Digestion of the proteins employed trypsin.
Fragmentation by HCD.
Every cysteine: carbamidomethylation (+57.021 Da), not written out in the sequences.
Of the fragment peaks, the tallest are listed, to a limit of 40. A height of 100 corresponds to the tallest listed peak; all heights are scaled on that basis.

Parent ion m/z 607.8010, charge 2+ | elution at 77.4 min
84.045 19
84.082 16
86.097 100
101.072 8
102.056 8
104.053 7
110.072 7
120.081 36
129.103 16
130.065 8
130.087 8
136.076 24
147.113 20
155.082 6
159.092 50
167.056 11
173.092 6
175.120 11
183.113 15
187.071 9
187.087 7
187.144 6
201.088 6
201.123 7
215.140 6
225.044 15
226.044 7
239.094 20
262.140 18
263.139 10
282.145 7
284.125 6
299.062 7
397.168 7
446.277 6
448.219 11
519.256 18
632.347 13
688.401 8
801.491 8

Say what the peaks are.
84.045 → a1
84.082 → imm(K-NH3)
86.097 → imm(L/I)
101.072 → imm(Q)
129.103 → y1-H2O
130.087 → y1-NH3
147.113 → y1
159.092 → imm(W)
183.113 → a2
187.071 → int. AD
262.140 → y2
282.145 → b3
397.168 → b4
448.219 → y3
519.256 → y4
632.347 → y5

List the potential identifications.
(pyro)-QVADWLAWDK
How sure: 0.90

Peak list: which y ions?
y1, y2, y3, y4 and y5.